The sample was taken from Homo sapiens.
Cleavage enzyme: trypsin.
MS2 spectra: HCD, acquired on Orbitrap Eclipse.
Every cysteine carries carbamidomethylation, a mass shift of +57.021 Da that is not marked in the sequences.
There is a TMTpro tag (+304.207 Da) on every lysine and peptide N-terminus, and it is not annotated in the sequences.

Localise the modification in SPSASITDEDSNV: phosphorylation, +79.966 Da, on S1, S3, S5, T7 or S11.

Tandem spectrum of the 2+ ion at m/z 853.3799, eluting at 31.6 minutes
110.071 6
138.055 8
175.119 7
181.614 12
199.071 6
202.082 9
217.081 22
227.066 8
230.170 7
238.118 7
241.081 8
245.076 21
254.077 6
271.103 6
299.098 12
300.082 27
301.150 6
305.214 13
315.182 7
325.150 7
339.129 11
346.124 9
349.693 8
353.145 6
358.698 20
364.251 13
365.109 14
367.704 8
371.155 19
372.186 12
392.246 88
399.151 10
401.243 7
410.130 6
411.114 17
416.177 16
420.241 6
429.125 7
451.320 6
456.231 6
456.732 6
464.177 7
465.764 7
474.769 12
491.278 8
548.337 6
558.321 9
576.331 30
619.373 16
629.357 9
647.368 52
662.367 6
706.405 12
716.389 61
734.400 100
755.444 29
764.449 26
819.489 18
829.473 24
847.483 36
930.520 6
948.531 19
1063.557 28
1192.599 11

S11 accounts for b7 at 948.531, b8 at 1063.557 and b9 at 1192.599, which T7 cannot do. Evidence: b5 at 734.400, b6 at 847.483 and b8 at 1063.557. Fits S11. Does not fit S5. The assignment to S11 agrees with b4 at 647.368, b5 at 734.400 and b6 at 847.483, while the assignment to S3 does not. Position of the modification: S11. Written out: SPSASITDEDS[+79.9663]NV.

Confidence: 0.99
Assignments: 199.07 (int(TD-18)); 217.08 (int(TD)); 227.07 (int(DE-18)); 245.08 (int(DE)); 301.15 (y3-98); 305.21 (cleaved tag); 346.12 (int(TDE)); 364.25 (a1); 392.25 (b1); 416.18 (y4-98); 548.34 (a3); 558.32 (b3-18); 576.33 (b3); 619.37 (a4); 629.36 (b4-18); 647.37 (b4); 706.41 (a5); 716.39 (b5-18); 734.40 (b5); 819.49 (a6); 829.47 (b6-18); 847.48 (b6); 930.52 (b7-18); 948.53 (b7); 1063.56 (b8); 1192.60 (b9)